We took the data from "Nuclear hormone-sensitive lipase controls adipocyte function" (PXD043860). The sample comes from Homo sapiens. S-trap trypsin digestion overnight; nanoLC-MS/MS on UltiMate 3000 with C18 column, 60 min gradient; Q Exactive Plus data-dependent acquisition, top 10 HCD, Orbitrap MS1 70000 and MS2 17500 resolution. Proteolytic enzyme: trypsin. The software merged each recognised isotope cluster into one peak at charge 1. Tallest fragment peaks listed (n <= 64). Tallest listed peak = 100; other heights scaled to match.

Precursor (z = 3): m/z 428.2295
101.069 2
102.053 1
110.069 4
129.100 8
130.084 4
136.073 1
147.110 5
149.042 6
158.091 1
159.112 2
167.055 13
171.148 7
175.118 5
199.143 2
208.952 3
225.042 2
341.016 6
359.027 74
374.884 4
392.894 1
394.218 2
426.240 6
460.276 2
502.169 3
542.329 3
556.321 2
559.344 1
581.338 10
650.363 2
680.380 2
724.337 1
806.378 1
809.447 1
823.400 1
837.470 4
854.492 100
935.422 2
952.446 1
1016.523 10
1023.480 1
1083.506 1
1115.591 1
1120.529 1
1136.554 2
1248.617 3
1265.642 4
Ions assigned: 460.276 [y4] | 559.344 [y5 +V] | 394.218 [b3 +KQH] | 724.337 [b6 +QSD] | 823.400 [b7 +V] | 952.446 [b8 +E] | 1023.480 [b9 +A] | 1136.554 [b10 +L] | 806.378 [b7-NH3] | 935.422 [b8-NH3] | 101.069 [imm. Q] | 110.069 [imm. H]
Hits:
1. KQHQSDVEALK, 0.90
Modifications: none
Elemental formula: C54H91N17O19
Error: -0.8 ppm
Cleavages seen: 6 of 10
Source protein: TRIO and F-actin-binding protein (TRIOBP, Q9H2D6)
Measured neutral mass: 1281.667 Da